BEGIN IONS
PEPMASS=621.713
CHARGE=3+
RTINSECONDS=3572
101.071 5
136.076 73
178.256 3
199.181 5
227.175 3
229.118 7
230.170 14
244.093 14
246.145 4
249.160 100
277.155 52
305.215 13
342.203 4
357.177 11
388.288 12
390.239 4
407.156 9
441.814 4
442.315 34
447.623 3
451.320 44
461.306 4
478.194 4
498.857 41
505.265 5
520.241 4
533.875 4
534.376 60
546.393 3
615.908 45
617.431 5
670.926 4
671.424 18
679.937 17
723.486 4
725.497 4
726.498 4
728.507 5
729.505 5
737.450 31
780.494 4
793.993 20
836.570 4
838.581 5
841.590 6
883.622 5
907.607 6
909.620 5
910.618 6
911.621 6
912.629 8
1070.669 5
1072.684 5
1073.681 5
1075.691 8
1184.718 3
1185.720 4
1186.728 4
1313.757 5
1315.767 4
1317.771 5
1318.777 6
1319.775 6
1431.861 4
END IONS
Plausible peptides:
1. YLLDQYALK(+304.21)K(+304.21) (0.99)
Formula: C76[13C]14H145N15[15N]4O22
Theoretical neutral mass: 1862.1163 Da
Explained intensity: 77%
Bonds covered: 8 of 9
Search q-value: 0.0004
From protein: Myomesin 2 (Myom2, Q14BI5)
Order taken from the database: Y1-L2
Matched peaks:
101.07: immonium Q
136.08: immonium Y
199.18: int(LL-CO)
227.18: int(LL)
229.12: int(LD)
244.09: int(DQ)
249.16: a(2)
277.16: b(2)
305.22: tag ion
342.20: int(LLD)
357.18: int(LDQ)
390.24: b(3)
407.16: int(DQY)
442.32: y(2) 2+
451.32: y(1)
478.19: int(DQYA)
498.86: y(3) 2+
505.27: b(4)
520.24: int(LDQY)
534.38: y(4) 2+
546.39: int(LK(+304.21))
615.91: y(5) 2+
617.43: int(ALK(+304.21))
671.42: y(6)-NH3 2+
679.94: y(6) 2+
737.45: y(7) 2+
780.49: int(YALK(+304.21))
793.99: y(8) 2+
883.62: y(2)

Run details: Sample: Mus musculus. The sample: material: heart. The enzyme used for digestion was trypsin. Instrument: Orbitrap Fusion Lumos (fragmentation by HCD).